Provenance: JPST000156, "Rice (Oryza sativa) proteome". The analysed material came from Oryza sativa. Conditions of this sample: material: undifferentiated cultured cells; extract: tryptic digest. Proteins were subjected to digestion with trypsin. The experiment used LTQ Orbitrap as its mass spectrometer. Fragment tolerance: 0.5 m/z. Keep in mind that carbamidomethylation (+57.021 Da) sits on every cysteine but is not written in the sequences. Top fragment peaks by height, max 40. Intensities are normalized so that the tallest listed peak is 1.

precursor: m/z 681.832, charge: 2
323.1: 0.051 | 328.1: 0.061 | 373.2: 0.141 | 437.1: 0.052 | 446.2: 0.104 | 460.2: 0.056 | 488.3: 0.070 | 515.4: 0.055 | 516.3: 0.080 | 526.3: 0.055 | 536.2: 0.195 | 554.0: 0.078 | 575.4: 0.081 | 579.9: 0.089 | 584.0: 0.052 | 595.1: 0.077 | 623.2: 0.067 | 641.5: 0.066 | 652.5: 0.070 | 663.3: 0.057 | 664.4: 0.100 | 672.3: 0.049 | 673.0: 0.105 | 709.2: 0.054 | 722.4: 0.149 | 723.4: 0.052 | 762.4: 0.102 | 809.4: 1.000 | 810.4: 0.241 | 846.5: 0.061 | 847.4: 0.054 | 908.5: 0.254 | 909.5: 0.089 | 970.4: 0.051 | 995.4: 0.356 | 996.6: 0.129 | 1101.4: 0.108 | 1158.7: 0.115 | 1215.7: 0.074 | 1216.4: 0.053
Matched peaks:
m/z 446.2: y_4+
m/z 575.4: y_5+
m/z 722.4: y_6+
m/z 809.4: y_7+
m/z 908.5: y_8+
m/z 995.4: y_9+
m/z 1158.7: y_10+
m/z 579.9: y_10++
m/z 1215.7: y_11+
m/z 641.5: b_6+
m/z 1101.4: b_10+
m/z 437.1: b_4-H2O+
m/z 536.2: b_5-H2O+
m/z 623.2: b_6-H2O+
m/z 970.4: b_9-H2O+
m/z 526.3: a_5+
m/z 673.0: precursor-H2O++
m/z 723.4: y_6+ iso1
m/z 810.4: y_7+ iso1
m/z 909.5: y_8+ iso1
m/z 996.6: y_9+ iso1
Proposed sequence: FGYSVSFEALDK
How sure: 0.99
PTMs: none
Chemical formula: C64H91N13O20
Calculated mass: 1361.6503 Da
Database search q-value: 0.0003
Neutral mass: 1361.649 Da